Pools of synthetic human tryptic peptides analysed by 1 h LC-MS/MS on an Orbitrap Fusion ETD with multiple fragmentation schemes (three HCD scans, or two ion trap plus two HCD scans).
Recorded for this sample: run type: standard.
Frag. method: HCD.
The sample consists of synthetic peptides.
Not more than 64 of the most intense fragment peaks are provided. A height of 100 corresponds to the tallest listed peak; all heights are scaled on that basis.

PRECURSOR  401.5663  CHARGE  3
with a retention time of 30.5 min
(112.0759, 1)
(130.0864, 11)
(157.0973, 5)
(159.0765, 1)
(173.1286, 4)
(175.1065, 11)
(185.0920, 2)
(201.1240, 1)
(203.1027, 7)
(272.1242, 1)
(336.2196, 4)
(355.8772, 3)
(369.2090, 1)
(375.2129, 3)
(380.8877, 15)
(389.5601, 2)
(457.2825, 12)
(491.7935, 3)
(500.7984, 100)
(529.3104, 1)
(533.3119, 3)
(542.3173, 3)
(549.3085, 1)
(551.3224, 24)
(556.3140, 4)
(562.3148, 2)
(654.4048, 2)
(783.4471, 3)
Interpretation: TTSIENLRLR
How sure: good
Modified residues: none
Formula: C50H91N17O17
Calculated mass: 1201.6779 Da
Bond coverage: 4 of 9
Peak annotations: 500.7984 [y8^2+] | 551.3224 [y9^2+] | 457.2825 [y7^2+] | 175.1065 [a2] | 203.1027 [b2] | 173.1286 [SI-CO internal] | 336.2196 [y5^2+] | 491.7935 [y8-H2O^2+] | 783.4471 [y6-NH3] | 542.3173 [y9-H2O^2+] | 185.0920 [b2-H2O] | 654.4048 [y5-NH3] | 201.1240 [SI internal] | 272.1242 [b3-H2O]